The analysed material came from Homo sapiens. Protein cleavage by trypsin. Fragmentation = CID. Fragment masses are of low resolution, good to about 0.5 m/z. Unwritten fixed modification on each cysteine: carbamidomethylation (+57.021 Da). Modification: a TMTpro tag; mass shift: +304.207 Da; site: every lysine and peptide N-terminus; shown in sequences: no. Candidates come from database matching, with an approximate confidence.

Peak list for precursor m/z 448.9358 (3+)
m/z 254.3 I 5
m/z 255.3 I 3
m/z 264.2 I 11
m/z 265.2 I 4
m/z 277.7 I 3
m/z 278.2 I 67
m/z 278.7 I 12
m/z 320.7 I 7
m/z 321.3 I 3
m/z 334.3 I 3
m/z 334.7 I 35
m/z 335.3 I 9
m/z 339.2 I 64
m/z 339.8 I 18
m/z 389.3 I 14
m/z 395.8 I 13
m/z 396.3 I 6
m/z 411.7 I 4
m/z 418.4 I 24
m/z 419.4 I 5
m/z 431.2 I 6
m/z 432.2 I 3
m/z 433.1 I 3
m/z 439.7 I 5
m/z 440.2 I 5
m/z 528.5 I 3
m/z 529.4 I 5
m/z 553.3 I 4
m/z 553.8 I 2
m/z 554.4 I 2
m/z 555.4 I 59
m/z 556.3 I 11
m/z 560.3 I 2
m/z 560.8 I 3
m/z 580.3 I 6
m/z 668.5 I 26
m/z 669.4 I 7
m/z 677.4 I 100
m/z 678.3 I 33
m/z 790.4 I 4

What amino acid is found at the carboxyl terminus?
Arginine [R].

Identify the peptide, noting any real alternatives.
LHLPEYLR (very strong, 99%)

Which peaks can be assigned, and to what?
ion	m/z
b(2)++	278.2
b(3)++	334.7
y(5)++	339.2
y(6)++	395.8
b(1)	418.4
b(1) isotope	419.4
b(6)++	529.4
b(2)	555.4
b(2) isotope	556.3
y(4)	580.3
b(3)	668.5
b(3) isotope	669.4
y(5)	677.4
y(5) isotope	678.3
y(6)	790.4

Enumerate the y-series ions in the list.
y4, y5 and y6.

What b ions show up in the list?
b1, b2, b3 and b6.